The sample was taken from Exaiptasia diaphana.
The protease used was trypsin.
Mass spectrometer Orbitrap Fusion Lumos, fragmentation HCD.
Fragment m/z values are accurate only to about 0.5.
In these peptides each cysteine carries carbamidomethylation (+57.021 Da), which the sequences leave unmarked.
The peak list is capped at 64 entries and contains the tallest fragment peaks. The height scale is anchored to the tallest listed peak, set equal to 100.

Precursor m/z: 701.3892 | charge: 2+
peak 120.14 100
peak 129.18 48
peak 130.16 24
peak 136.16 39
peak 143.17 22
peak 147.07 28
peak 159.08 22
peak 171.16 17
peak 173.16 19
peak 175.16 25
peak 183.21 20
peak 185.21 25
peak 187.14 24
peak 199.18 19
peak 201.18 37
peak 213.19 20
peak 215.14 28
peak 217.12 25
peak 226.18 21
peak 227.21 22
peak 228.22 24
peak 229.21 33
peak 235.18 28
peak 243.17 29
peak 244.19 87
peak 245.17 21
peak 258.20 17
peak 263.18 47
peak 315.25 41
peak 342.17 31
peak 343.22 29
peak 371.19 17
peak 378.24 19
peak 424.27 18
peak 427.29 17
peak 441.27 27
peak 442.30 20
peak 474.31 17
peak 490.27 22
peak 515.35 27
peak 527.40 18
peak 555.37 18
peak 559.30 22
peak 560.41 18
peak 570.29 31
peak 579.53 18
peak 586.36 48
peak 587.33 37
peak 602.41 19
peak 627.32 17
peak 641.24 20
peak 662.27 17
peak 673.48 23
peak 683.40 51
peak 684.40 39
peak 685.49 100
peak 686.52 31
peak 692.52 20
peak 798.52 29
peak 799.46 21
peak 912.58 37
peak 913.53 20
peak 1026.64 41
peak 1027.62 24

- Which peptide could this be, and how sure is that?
  FDINNIVASLAPK
Assignment confidence: very high, 99%

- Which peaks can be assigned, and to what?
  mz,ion
147.07,y1
244.19,y2
315.25,y3
515.35,y5
586.36,y6
685.49,y7
798.52,y8
912.58,y9
1026.64,y10
570.29,y11^2+
263.18,b2
490.27,b4
129.18,y1-18
226.18,y2-18
227.21,y2-17
235.18,a2
692.52,precursor-18^2+
686.52,y7 13C
913.53,y9 13C
1027.62,y10 13C

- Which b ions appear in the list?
  b2 and b4.